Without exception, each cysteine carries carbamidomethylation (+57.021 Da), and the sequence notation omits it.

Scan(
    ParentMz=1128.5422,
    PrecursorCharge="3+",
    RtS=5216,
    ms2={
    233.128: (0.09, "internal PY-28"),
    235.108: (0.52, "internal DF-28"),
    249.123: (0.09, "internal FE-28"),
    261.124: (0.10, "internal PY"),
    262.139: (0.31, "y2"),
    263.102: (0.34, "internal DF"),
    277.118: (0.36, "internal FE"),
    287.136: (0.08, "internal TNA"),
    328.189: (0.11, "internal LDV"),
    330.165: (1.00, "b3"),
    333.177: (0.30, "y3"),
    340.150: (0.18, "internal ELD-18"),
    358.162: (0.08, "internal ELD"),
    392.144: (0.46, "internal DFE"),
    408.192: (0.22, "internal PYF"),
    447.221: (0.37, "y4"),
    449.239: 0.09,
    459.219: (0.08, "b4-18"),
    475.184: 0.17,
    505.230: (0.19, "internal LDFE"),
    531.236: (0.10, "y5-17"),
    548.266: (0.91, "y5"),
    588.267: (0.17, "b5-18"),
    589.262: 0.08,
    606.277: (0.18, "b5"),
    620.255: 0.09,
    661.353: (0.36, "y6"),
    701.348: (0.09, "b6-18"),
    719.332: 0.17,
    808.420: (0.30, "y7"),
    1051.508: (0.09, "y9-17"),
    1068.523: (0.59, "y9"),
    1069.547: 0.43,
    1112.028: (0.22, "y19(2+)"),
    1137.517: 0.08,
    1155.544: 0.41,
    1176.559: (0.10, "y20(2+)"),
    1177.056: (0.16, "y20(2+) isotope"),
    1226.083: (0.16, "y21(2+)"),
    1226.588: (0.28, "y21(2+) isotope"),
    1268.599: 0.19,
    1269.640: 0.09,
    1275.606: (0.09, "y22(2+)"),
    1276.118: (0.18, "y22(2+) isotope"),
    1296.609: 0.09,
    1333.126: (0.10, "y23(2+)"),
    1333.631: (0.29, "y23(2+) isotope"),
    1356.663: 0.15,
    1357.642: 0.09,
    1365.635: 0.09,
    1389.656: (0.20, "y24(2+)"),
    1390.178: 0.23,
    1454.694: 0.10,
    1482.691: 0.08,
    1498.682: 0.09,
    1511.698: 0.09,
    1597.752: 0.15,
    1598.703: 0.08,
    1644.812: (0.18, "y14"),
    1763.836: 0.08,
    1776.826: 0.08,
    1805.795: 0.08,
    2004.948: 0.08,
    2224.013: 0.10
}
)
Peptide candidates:
1) TLDFELDVVEGMQFDRGYLSPYFITNADK	0.99
Chemical formula: C154H227N35O49S; Calculated monoisotopic mass: 3382.6068 Da; Precursor mass error: -0.6 ppm; Backbone bonds with an ion: 15 of 28; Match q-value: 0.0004; Measured neutral mass: 3382.605 Da; Order not fixed by the main ion series: T1-D3, F4-E5, G11-D15, R16-S20, P21-Y22, D28-K29

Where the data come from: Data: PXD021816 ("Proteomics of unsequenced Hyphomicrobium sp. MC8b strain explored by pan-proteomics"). The sample analysed here came from Hyphomicrobium sp. MC8b. Sample conditions: strain: MC8b; material: cells; medium: mineral minimal medium; time: exponential phase; genome: PRJEB40967. The enzyme used for digestion was trypsin. The mass spectrometer used for acquisition was Q Exactive HF.